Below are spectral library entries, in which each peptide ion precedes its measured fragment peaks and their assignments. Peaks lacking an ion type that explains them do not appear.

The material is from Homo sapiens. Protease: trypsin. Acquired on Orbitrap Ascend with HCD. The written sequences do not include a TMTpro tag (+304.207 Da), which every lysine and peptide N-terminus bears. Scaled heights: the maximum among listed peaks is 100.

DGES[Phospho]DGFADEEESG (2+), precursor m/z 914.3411
120.081 81 imm F
163.071 29 y2
187.072 15 internal-GE
199.071 35 internal-ES-H2O
217.082 23 internal-ES
231.097 16 internal-EE-CO
241.081 45 internal-EE-H2O
245.077 54 internal-DE
259.092 35 internal-EE
274.103 26 y3-H2O
292.115 8 y3
298.102 7 internal-ADE-H2O
316.114 9 internal-ADE
328.114 15 internal-EES-H2O
346.124 9 internal-EES
356.109 15 internal-DEE-H2O
370.124 12 internal-EEE-H2O
374.119 19 internal-DEE
388.132 8 internal-EEE
420.241 50 b1
445.156 12 internal-ADEE
503.161 13 internal-DEEE
578.311 7 a3
606.304 38 b3
675.327 17 b4-H3PO4
790.353 54 b5-H3PO4
847.374 97 b6-H3PO4
888.327 11 b5
945.355 41 b6
994.444 100 b7-H3PO4
1064.421 10 a7
1065.478 83 b8-H3PO4
1092.422 30 b7
1163.454 24 b8
1180.507 76 b9-H3PO4
1278.487 21 b9
1309.550 42 b10-H3PO4
1407.521 8 b10
1438.599 30 b11-H3PO4
Match confidence: very high, 99%